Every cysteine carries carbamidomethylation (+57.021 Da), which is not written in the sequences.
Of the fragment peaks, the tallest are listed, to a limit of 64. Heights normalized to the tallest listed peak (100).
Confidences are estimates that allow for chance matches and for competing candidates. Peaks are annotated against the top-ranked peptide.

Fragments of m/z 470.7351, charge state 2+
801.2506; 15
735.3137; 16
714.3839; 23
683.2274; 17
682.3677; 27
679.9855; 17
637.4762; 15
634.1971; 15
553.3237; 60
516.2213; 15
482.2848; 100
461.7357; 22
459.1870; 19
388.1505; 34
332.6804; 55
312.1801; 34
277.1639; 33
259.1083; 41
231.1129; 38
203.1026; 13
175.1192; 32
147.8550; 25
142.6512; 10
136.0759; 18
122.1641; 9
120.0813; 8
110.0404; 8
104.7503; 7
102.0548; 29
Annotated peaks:
  482.2848 y4
  553.3237 y5
  332.6804 y6-H2O++
  259.1083 b2
  231.1129 a2
  388.1505 b3
  312.1801 y2
  277.1639 y5++
  175.1192 y1
  102.0548 immonium E
  682.3677 y6
  461.7357 precursor-H2O++
  459.1870 b4
  120.0813 immonium F
Top candidate: [-17.0265]-QFEAGLHR
Chance of being right: 99%
Mass error: -0.7 ppm; Cleavages seen: 5 of 7; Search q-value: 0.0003; Source protein: Putative NADP-dependent oxidoreductase YfmJ (yfmJ, A0A0D8FYT8); Location: 224-231; Organism: Ferrimicrobium acidiphilum; Observed mass: 939.456 Da; Stretches of unproven order: Q1-F2, G5-L6

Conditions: The sample under study is from Ferrimicrobium acidiphilum DSM 19497. Sample conditions: strain: DSM 19497; material: cells. The proteins were cleaved with trypsin. The measurements used Orbitrap Fusion as the mass spectrometer and HCD for fragmentation.